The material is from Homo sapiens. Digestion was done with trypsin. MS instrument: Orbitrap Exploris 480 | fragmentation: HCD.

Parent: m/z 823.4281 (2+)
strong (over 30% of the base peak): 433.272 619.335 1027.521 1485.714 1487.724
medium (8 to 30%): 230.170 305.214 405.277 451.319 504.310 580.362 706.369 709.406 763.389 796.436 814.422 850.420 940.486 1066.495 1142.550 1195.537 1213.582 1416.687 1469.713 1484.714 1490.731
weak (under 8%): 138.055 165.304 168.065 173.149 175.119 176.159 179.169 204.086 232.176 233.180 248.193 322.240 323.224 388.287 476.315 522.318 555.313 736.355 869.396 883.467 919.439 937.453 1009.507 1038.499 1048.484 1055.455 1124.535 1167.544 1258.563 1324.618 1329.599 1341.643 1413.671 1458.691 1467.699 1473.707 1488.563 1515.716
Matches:
#1 [+304.2071]-QADSGSSEEK[+304.2071] (very strong, 99%)
Modified residues: a TMTpro tag on the N-terminus and a TMTpro tag on K10
Formula: C55[13C]14H114N14[15N]4O27
Precursor error: -2.2 ppm
Bond coverage: 9 of 9
Species: Homo sapiens
Fragment ions:
b3+ 619.335
b1+ 433.272
y7+ 1027.521
y1+ 451.319
y9+ 1213.582
b9+ 1195.537
intact tag 305.214
parent-H2O++ 814.422
y2+ 580.362
b8+ 1066.495
y4+ 796.436
b6+ 850.420
y8+ 1142.550
b4+ 706.369
a1+ 405.277
b2+ 504.310
y3+ 709.406
b5+ 763.389
y6+ 940.486
b7+ 937.453
y5+ 883.467
a2+ 476.315
a8+ 1038.499
y8-H2O+ 1124.535
a9+ 1167.544
b8-H2O+ 1048.484
b7-H2O+ 919.439
y7-H2O+ 1009.507